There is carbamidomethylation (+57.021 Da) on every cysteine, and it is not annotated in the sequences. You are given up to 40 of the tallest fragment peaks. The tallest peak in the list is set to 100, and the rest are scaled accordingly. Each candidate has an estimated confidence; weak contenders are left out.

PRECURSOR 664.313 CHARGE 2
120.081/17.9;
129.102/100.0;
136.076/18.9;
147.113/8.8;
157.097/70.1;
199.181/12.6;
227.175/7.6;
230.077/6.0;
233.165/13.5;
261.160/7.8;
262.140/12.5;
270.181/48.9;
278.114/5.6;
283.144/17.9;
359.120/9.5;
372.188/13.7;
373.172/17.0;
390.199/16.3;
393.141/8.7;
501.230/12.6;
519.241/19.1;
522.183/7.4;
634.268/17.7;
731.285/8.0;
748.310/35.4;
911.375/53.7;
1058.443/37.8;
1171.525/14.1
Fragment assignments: imm. F (120.081), a1 (129.102), imm. Y (136.076), y1 (147.113), b1 (157.097), ND internal (230.077), LF-CO internal (233.165), LF internal (261.160), y2 (262.140), b2 (270.181), YN internal (278.114), NDE internal (359.120), y3-H2O (372.188), y3-NH3 (373.172), y3 (390.199), YND internal (393.141), y4-H2O (501.230), y4 (519.241), YNDE internal (522.183), y5 (634.268), y6-NH3 (731.285), y6 (748.310), y7 (911.375), y8 (1058.443), y9 (1171.525)
Rank 1: (carb)-ILFYNDEQDK
ID confidence: 0.99
Formula: C59H86N14O21
Share of listed intensity explained: 94%
Measured neutral mass: 1326.611 Da

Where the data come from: Sample from Homo sapiens. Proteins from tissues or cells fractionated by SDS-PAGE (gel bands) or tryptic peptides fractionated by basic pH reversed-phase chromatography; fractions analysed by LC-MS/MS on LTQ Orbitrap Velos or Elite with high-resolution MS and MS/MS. Conditions of this sample: clinical group: histologically normal; time: adult; material: CD4+ T cells; extract: basic reversed-phase peptide fractionation; method: basic reversed-phase fractionation, LTQ Orbitrap Elite; fraction: 10. For digestion, trypsin was used. Frag. method: HCD.